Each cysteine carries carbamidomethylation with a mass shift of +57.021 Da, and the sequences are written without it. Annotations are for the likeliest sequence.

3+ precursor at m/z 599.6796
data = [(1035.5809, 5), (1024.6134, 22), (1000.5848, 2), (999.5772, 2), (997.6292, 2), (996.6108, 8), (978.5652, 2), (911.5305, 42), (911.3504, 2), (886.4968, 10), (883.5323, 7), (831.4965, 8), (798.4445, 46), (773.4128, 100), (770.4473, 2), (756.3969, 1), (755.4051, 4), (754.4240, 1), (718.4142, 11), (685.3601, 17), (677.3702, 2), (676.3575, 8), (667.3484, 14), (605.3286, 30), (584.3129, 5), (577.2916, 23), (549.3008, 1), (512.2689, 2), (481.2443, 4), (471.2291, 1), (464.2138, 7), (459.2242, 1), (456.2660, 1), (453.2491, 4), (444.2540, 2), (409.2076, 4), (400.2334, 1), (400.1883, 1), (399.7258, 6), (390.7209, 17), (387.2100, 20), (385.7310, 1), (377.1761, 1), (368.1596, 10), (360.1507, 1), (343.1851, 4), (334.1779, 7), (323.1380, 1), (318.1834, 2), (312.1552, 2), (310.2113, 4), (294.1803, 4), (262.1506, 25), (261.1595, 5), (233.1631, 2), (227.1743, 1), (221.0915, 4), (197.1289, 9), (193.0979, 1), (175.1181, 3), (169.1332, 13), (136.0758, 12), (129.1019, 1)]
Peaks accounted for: 175.12 (y(1)+ +R), 262.15 (y(2)+ +S), 377.18 (y(3)+ +D), 577.29 (y(5)+ +LS), 676.36 (y(6)+ +V), 773.41 (y(7)+ +P), 387.21 (y(7)++), 886.50 (y(8)+ +L), 999.58 (y(9)+ +L), 400.19 (b(3)+ +RQD), 471.23 (b(4)+ +A), 584.31 (b(5)+ +I), 685.36 (b(6)+ +T), 343.19 (b(6)++), 798.44 (b(7)+ +L), 399.73 (b(7)++), 911.53 (b(8)+ +L), 456.27 (b(8)++), 1024.61 (b(9)+ +L), 360.15 (y(3)-NH3+), 755.41 (y(7)-H2O+), 667.35 (b(6)-H2O+), 334.18 (b(6)-H2O++), 390.72 (b(7)-H2O++), 770.45 (a(7)+), 883.53 (a(8)+), 996.61 (a(9)+), 169.13 (internal-PV-CO), 197.13 (internal-PV), 227.17 (internal-LL), 310.21 (internal-LPV), 512.27 (internal-PVLSD), 1000.58 (y(9)+ iso1)
Ranked matches:
#1 RQDAITLLLPVLSDSR	firm
Mods: none | Formula: C78H137N23O25 | Calculated mass: 1796.0156 Da | Bonds covered: 12 of 15 | Taxon: Nezara viridula | Observed mass: 1796.017 Da | Order taken from the database: R1-D3, L12-S13

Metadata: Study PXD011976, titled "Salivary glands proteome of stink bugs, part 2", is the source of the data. Organism of origin: Nezara viridula. Salivary glands from four mature females dissected, crushed and sonicated in extraction buffer; reduced, alkylated, cleaned up with a 2D Clean-Up Kit, digested in solution with trypsin; LC-MS/MS on Q Exactive Plus, positive ion mode. Conditions of this sample: material: salivary glands; sex and stage: mature female; extract: soluble protein extract, trypsin digest. Proteolysis: trypsin. Instrument = Q Exactive Plus.